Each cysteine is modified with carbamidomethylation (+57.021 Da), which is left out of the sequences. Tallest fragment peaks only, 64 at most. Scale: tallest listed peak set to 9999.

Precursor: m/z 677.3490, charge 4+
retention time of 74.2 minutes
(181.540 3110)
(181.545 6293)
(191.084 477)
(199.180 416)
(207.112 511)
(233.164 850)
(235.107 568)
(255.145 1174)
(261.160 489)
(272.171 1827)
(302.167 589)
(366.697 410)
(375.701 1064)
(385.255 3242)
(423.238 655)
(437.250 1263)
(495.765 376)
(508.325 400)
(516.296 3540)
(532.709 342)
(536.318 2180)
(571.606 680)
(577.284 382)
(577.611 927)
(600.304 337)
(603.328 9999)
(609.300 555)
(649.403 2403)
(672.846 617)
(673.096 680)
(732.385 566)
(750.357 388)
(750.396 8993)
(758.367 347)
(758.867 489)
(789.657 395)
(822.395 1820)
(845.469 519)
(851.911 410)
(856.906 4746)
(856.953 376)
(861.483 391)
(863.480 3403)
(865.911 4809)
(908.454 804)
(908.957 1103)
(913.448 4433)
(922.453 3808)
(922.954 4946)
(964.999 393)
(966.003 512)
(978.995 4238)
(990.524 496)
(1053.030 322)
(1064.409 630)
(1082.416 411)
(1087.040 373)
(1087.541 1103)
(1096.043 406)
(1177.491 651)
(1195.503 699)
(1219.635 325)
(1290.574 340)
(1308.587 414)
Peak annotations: 272.171 = y2, 385.255 = y3, 516.296 = y4, 603.328 = y5, 302.167 = y5(2+), 750.396 = y6, 375.701 = y6(2+), 863.480 = y7, 437.250 = b4, 536.318 = b5, 649.403 = b6, 861.483 = b8, 990.524 = b9, 495.765 = b9(2+), 758.367 = b13(2+), 822.395 = b14(2+), 865.911 = b15(2+), 577.611 = b15(3+), 922.453 = b16(2+), 978.995 = b17(2+), 1096.043 = b19(2+), 255.145 = y2-NH3, 732.385 = y6-H2O, 366.697 = y6-H2O(2+), 845.469 = y7-H2O, 423.238 = y7-H2O(2+), 856.906 = b15-H2O(2+), 913.448 = b16-H2O(2+), 1087.040 = b19-H2O(2+), 1087.541 = b19-NH3(2+), 508.325 = a5, 672.846 = precursor-H2O(4+), 673.096 = precursor-NH3(4+), 207.112 = int(FS-CO), 233.164 = int(LF-CO), 235.107 = int(FS), 261.160 = int(LF), 758.867 = b13(2+) 13C, 922.954 = b16(2+) 13C
Candidate: SVIHVLPDEVEHCQSILFSMLPR
Confidence in the match: 0.99
Chemical formula: C120H192N32O35S2; Calculated mass: 2705.3669 Da; Mass error: -0.0 ppm; Bond coverage: 14 of 22; Protein match: Phosphorylase b kinase regulatory subunit alpha, liver isoform (PHKA2, P46019); Residues: 226-248; Taxon: Homo sapiens; Residues the ladder does not order: S1-H4, P7-D8, V10-C13, P22-R23

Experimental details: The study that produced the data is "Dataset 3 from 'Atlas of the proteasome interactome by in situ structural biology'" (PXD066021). Sample from Homo sapiens. Conditions of this sample: strain: HCT116; material: cells; genotype: RPN11 biotin-TEV tagged knock-in; treatment: in situ SDA UV crosslinking. The protease here was trypsin. The spectra were recorded on Orbitrap Eclipse.